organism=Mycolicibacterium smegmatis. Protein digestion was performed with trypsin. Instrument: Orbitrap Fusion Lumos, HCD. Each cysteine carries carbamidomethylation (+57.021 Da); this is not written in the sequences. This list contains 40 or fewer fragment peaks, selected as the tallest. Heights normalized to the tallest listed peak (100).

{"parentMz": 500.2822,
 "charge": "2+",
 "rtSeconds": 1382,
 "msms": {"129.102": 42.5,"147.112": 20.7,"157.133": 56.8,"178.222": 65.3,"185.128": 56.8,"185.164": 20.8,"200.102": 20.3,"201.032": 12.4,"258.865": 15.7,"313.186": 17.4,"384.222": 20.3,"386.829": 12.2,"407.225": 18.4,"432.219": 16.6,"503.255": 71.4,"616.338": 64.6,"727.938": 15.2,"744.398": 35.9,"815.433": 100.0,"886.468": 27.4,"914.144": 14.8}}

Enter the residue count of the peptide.
11 residues in total.

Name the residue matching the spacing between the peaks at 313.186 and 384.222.
A residue mass of 71.037, that of alanine (A), matches the observed gap of 71.036.

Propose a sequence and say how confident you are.
IAAGALAEAGR
Probability correct: 99%

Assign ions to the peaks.
a(2): 157.133
b(2): 185.128
internal-AAG: 200.102
b(4): 313.186
b(5): 384.222
y(4): 432.219
y(5): 503.255
y(6): 616.338
y(8): 744.398
y(9): 815.433
y(10): 886.468

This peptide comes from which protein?
Methionine aminopeptidase (map, I7FJS2), residues 56 to 66.

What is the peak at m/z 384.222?
Peak m/z 384.222 -> b(5): the first 5 residues (IAAGA), charge 1+.

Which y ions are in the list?
y4, y5, y6, y8, y9 and y10.